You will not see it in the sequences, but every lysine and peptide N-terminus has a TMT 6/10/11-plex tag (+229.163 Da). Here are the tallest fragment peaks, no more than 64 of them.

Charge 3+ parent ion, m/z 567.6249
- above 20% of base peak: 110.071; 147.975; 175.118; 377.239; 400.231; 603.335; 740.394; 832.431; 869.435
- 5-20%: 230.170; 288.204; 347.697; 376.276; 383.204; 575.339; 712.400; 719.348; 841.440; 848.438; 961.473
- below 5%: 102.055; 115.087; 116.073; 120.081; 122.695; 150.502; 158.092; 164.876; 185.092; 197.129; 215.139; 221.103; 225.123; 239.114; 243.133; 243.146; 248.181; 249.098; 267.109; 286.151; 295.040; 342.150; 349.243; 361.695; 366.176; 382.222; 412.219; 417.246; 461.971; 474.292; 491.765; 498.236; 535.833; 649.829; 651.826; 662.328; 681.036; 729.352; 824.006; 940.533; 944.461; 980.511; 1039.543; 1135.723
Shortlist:
  FPEHELGFDPQR - very high, 99%
Modifications: only the fixed ones
Formula: C75[13C]4H114N19[15N]O22
Calculated monoisotopic mass: 1699.8521 Da
Precursor mass error: +0.4 ppm
Matched intensity: 83%
Bonds covered: 9 of 11
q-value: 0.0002
Residues the ladder does not order: F8-D9, P10-Q11
Matched peaks:
175.118  y1
400.231  y3
662.328  y5
719.348  y6
832.431  y7
961.473  y8
377.239  b1
474.292  b2
603.335  b3
740.394  b4
869.435  b5
491.765  b6++
1039.543  b7
158.092  y1-NH3
286.151  y2-NH3
382.222  y3-H2O
383.204  y3-NH3
498.236  y4-NH3
361.695  b4-H2O++
349.243  a1
575.339  a3
712.400  a4
841.440  a5
215.139  int EL-CO
225.123  int EL-H2O
239.114  int EH-CO
243.133  int EL
249.098  int EH-H2O
267.109  int EH
102.055  immonium E
110.071  immonium H
120.081  immonium F
230.170  intact tag

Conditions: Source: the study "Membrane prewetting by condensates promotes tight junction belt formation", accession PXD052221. Sample organism: Canis lupus familiaris. APEX2 biotin-phenol labelling, SP3 digestion with trypsin, TMT10plex labelling, high-pH fractionation into 6 fractions, nanoLC on Orbitrap Fusion Lumos, data-dependent acquisition. The proteins were cleaved with trypsin. Which instrument? Orbitrap Fusion Lumos.